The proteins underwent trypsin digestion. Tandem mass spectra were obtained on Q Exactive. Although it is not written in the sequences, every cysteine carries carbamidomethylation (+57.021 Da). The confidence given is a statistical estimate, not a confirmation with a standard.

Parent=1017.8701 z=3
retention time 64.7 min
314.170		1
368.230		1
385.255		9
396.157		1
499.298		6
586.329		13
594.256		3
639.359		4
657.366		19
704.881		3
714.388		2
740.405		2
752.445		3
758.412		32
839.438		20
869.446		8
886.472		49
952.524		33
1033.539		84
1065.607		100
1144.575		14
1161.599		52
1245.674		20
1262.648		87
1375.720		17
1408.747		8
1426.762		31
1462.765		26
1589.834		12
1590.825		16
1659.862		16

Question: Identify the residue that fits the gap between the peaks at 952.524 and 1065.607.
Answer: The two peaks differ by 113.083; this matches leucine or isoleucine (L/I), residue mass 113.084.

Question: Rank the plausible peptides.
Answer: AELIQFHILPTYYSLTQFQTASNPLR
Confidence: 0.99

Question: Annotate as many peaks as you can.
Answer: 314.170 = b3+, 368.230 = y3-NH3+, 385.255 = y3+, 499.298 = y4+, 586.329 = y5+, 639.359 = y6-H2O+, 657.366 = y6+, 704.881 = b12-H2O++, 740.405 = y7-H2O+, 758.412 = y7+, 839.438 = b7+, 869.446 = y8-NH3+, 886.472 = y8+, 952.524 = b8+, 1033.539 = y9+, 1065.607 = b9+, 1144.575 = y10-NH3+, 1161.599 = y10+, 1262.648 = y11+, 1375.720 = y12+, 1408.747 = b12-H2O+, 1426.762 = b12+, 1462.765 = y13+, 1589.834 = b13+, 1590.825 = b13+ M+1

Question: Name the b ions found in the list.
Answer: b3, b7, b8, b9, b12 and b13.

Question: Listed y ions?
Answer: y3, y4, y5, y6, y7, y8, y9, y10, y11, y12 and y13.

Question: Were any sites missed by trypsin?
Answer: None present.